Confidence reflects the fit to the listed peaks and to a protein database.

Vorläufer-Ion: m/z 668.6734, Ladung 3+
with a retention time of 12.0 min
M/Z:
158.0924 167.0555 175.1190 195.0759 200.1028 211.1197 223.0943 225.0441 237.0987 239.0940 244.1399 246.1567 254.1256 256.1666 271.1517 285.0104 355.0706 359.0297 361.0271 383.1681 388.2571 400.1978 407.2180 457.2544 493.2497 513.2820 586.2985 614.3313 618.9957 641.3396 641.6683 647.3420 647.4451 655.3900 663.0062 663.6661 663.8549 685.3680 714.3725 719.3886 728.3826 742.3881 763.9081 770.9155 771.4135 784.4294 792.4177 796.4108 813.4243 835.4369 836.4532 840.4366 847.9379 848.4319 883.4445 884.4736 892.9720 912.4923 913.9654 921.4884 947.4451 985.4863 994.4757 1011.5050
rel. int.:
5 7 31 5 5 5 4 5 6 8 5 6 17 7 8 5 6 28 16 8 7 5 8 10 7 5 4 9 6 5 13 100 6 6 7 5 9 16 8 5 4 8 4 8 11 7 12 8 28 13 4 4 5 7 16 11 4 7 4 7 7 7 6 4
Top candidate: NRELTAQVQSAREQM[Oxidation]AR
Confidence: almost certain, 99%
Formula: C79H138N30O29S | Theoretical neutral mass: 2002.9967 Da | Mass error: +0.8 ppm | Intensity explained: 48% | Bonds covered: 10 of 16 | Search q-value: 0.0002 | Source protein: LysM domain-containing protein (NITMOv2_2298, A0A0K2GCW8) | Residues: 81-97 | Species: Nitrospira moscoviensis | Neutral mass: 2002.998 Da | Residues the ladder does not order: N1-R2, Q9-E13, Q14-M15
Labelled peaks: y1 at 175.1190, y2 at 246.1567, b2 at 271.1517, b3 at 400.1978, b4 at 513.2820, b5 at 614.3313, b6 at 685.3680, b7 at 813.4243, b7^2 at 407.2180, b8 at 912.4923, b13^2 at 742.3881, y1-NH3 at 158.0924, y4-CH4SO at 457.2544, y5-CH4SO at 586.2985, y8-NH3 at 947.4451, b2-NH3 at 254.1256, b3-NH3 at 383.1681, b7-NH3 at 796.4108, p-CH4SO^3 at 647.3420, p-NH3^3 at 663.0062

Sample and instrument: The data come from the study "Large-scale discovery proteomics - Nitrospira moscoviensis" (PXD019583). The origin of the sample is Nitrospira moscoviensis. Cleavage enzyme: trypsin. The data come from Q Exactive.